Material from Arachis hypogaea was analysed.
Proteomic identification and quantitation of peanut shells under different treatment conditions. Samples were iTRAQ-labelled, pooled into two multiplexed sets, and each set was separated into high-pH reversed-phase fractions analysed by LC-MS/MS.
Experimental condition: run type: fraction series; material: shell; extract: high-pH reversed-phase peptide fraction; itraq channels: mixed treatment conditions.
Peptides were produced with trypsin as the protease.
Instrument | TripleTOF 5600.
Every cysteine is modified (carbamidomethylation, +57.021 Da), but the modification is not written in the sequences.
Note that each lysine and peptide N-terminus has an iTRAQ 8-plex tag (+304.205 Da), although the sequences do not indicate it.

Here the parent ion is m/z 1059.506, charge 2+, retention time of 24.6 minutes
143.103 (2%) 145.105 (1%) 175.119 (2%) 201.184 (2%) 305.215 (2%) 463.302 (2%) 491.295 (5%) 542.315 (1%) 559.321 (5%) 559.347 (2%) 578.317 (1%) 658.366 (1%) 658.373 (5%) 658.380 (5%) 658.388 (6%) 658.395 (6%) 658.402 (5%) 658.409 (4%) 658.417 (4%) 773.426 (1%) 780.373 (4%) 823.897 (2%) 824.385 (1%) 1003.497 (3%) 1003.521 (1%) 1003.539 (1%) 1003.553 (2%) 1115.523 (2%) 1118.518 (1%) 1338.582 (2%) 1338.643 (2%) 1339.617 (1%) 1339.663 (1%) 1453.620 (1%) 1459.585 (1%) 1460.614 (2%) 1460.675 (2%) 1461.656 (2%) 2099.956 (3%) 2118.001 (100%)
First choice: WSSN(deam)GYDTEDVPSLSR
Estimated confidence: 0.85
Alternative assignments: none close
PTMs: deamidation on N4; Chemical formula: C84[13C]7H136N23[15N]O34; Calculated mass: 2116.9856 Da; Bonds covered: 10 of 15; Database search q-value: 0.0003
Annotated peaks:
175.119,y1 +R
559.321,y5
658.388,y6 +V
773.426,y7 +D
1003.497,y9 +TE
1118.518,y10 +D
1338.643,y12 +GY
1453.620,y13 +N(deam)
491.295,b1 +W
578.317,b2 +S
780.373,b4 +SN(deam)
1460.614,b10
463.302,a1
2118.001,prec
305.215,intact tag